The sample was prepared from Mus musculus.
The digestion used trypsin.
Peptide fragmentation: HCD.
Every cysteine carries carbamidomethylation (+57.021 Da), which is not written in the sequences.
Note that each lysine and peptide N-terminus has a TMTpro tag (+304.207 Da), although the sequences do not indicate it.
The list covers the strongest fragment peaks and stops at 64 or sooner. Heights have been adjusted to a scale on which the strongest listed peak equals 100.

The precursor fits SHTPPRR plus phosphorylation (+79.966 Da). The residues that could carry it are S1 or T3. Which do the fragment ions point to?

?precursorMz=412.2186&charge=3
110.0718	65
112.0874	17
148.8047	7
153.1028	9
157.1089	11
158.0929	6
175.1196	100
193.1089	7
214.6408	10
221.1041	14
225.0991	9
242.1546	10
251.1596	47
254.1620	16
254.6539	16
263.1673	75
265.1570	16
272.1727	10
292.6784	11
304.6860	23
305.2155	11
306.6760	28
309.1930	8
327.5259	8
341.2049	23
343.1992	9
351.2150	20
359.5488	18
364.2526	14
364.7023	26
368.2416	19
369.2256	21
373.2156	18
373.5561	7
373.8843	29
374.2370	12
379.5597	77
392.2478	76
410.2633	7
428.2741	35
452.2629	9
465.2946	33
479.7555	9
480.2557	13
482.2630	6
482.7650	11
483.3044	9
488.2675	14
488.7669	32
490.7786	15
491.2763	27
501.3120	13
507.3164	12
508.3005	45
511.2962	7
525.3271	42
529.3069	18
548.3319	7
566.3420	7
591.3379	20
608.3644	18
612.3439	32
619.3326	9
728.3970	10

The site is T3, and the peptide is written SHT[+79.9663]PPRR. Ion(s) b2^2 at 265.1570, b1 at 392.2478 and b2 at 529.3069: match for T3, no match for S1.

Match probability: 99%
Interpreted peaks: [(110.0718, "Imm-H"), (112.0874, "Imm-R-17"), (157.1089, "y1-18"), (158.0929, "y1-17"), (175.1196, "y1"), (214.6408, "y3^2"), (254.1620, "PR internal"), (254.6539, "y4-17^2"), (263.1673, "y4^2"), (265.1570, "b2^2"), (304.6860, "y5-98^2"), (305.2155, "intact tag"), (306.6760, "b3-98^2"), (351.2150, "PPR internal"), (364.2526, "a1"), (373.2156, "y6-98^2"), (379.5597, "precursor-98^3"), (392.2478, "b1"), (410.2633, "y3-18"), (428.2741, "y3"), (501.3120, "a2"), (507.3164, "y4-18"), (508.3005, "y4-17"), (511.2962, "b2-18"), (525.3271, "y4"), (529.3069, "b2"), (608.3644, "y5-98"), (612.3439, "b3-98")]